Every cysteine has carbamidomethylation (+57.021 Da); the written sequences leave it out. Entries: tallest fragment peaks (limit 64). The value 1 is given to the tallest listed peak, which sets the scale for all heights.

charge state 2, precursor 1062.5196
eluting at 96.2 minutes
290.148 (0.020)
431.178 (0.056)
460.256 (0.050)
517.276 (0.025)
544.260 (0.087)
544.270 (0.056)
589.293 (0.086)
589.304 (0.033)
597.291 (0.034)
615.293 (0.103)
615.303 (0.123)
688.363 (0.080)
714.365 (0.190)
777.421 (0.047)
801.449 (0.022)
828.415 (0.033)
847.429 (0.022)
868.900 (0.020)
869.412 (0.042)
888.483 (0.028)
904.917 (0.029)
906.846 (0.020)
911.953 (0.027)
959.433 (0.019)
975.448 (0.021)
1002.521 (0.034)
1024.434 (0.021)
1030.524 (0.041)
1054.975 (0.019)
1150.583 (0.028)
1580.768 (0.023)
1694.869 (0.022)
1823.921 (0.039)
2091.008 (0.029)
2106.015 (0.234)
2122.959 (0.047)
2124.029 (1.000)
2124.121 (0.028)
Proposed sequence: SDVELAVNM(ox)FNSLVEAVDR 99%
Intensity explained: 70% | Bonds covered: 14 of 18 | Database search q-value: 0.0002 | Neutral mass: 2123.025 Da | Order not fixed by the main ion series: S1-V3, A16-V17, D18-R19
Explained peaks: [(290.148, "y2"), (431.178, "b4"), (460.256, "y4"), (544.260, "b5"), (589.293, "y5"), (597.291, "b6-18"), (615.303, "b6"), (688.363, "y6"), (714.365, "b7"), (801.449, "y7"), (828.415, "b8"), (847.429, "y15^2"), (888.483, "y8"), (911.953, "y16^2"), (975.448, "b9"), (1002.521, "y9"), (1030.524, "precursor-64^2"), (1580.768, "y14"), (2124.029, "precursor")]

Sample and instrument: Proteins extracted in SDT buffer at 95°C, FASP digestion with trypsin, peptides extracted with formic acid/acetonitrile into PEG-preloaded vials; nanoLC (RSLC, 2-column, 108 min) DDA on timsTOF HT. Proteolysis: trypsin. Data acquired on timsTOF HT.